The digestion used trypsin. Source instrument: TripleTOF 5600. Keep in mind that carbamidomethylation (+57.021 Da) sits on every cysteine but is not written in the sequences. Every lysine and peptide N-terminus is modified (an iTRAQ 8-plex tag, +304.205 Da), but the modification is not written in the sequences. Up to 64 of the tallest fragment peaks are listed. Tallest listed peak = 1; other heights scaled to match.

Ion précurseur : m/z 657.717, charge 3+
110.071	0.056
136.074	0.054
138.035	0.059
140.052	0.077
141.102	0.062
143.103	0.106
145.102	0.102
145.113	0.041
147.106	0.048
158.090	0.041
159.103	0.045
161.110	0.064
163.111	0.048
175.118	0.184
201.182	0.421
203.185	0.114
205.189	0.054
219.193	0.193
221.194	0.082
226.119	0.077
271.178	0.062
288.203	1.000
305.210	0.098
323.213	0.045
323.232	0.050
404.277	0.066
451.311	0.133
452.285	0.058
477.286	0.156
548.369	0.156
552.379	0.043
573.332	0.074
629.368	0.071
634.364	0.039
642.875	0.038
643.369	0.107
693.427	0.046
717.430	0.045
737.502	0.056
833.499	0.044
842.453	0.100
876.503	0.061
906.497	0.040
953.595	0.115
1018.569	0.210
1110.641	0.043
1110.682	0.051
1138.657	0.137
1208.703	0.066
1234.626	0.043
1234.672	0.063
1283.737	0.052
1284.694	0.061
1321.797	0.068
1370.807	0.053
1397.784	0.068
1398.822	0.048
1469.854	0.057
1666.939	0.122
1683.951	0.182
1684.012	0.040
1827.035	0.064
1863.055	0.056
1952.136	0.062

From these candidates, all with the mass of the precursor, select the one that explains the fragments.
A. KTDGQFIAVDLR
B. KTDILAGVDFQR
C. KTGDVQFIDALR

Candidate A: KTDGQFIAVDLR. b and y ions matched in the spectrum: 13 for A, 5 for B and 5 for C.

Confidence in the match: 99%
Fragment assignments:
- y1 +R, 175.12
- y2 +L, 288.20
- y5 +AVD, 573.33
- y7 +FI, 833.50
- y9 +GQ, 1018.57
- y11 +TD, 1234.63
- b1 +K, 737.50
- b3 +TD, 953.60
- b5 +GQ, 1138.66
- b6^2 +F, 643.37
- b7 +I, 1398.82
- b8 +A, 1469.85
- b10 +VD, 1683.95
- y1-17, 158.09
- y2-17, 271.18
- b6-18^2, 634.36
- b10-17, 1666.94
- tag ion, 305.21